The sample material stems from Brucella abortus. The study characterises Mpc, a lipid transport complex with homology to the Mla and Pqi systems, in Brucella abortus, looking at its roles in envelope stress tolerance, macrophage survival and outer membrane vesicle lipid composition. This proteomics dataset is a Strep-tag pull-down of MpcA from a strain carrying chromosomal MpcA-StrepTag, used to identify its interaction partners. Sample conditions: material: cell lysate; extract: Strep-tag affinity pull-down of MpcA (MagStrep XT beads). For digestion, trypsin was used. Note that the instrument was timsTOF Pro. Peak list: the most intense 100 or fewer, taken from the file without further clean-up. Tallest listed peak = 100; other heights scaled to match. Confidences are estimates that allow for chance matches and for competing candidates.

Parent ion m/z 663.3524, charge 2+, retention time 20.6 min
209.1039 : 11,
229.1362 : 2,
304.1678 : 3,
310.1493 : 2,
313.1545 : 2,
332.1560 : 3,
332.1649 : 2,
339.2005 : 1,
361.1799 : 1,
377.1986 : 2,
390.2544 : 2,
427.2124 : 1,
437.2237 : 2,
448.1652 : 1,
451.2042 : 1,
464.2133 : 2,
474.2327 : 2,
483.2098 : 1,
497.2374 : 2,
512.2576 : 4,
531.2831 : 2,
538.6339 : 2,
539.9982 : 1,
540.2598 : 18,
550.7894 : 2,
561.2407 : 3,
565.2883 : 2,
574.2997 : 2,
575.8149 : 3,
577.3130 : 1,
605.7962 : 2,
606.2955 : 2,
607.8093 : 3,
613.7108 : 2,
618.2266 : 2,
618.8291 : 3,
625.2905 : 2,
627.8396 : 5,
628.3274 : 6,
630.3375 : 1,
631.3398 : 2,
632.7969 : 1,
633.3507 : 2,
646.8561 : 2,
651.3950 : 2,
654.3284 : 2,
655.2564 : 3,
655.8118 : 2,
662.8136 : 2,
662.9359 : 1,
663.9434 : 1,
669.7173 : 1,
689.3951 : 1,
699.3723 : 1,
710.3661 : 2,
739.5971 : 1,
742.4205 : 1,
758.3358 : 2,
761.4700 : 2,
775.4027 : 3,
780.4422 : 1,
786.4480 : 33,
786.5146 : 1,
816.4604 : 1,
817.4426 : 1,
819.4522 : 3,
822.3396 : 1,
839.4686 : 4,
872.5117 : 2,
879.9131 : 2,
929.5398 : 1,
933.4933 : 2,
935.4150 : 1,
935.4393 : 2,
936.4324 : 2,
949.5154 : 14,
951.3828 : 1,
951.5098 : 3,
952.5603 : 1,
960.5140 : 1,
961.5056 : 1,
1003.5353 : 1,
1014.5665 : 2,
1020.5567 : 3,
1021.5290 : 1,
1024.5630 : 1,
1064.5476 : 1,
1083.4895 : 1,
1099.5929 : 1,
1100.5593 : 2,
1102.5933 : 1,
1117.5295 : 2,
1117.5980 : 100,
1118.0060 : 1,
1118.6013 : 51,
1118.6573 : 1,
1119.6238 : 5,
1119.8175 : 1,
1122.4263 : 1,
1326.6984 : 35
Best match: AHPAYPLSQVSR
Assignment confidence: 99%
Chemical formula: C59H92N18O17
Mass error: +1.1 ppm
Share of listed intensity explained: 59%
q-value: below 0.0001
Protein: Basic proline-rich protein (BruAb1_1043, Q57D92)
Location: 248-259
Precursor neutral mass: 1324.690 Da
Order taken from the database: L7-V10, S11-R12
Identified fragments: 209.10 is b2, 310.15 is b6-H2O++, 377.20 is b4, 474.23 is b9-H2O++, 540.26 is b5, 550.79 is y10-NH3++, 618.83 is y11-H2O++, 627.84 is y11++, 689.40 is y6, 786.45 is y7, 949.52 is y8, 1003.54 is y9-NH3, 1020.56 is y9, 1064.55 is b10, 1099.59 is y10-H2O, 1100.56 is y10-NH3, 1117.60 is y10, 1118.60 is y10 isotope